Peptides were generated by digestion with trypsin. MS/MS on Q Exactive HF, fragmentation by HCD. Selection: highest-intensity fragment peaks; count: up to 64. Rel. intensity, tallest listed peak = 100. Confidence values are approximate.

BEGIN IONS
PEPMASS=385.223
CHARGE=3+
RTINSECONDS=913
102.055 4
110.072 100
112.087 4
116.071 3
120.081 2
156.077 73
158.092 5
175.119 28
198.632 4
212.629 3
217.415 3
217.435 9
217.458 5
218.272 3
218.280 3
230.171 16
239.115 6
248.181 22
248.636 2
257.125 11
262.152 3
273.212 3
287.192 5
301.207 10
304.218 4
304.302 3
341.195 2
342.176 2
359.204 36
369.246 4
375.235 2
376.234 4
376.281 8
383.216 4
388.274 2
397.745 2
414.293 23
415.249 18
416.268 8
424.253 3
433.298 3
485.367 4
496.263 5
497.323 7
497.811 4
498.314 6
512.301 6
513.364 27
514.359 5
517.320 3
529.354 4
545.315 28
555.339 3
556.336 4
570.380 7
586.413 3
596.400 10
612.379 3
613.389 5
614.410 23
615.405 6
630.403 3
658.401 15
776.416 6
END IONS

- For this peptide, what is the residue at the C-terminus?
  That is arginine (R).

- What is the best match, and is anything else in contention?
  (+229.16)-SVELHPSR
Probability: 99%

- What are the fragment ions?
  [(175.12, "y1"), (262.15, "y2"), (359.20, "y3"), (496.26, "y4"), (248.64, "y4(2+)"), (416.27, "b2"), (545.32, "b3"), (658.40, "b4"), (158.09, "y1-NH3"), (341.20, "y3-H2O"), (342.18, "y3-NH3"), (388.27, "a2"), (517.32, "a3"), (630.40, "a4"), (102.06, "immonium E"), (110.07, "immonium H"), (112.09, "immonium R-NH3"), (230.17, "intact tag")]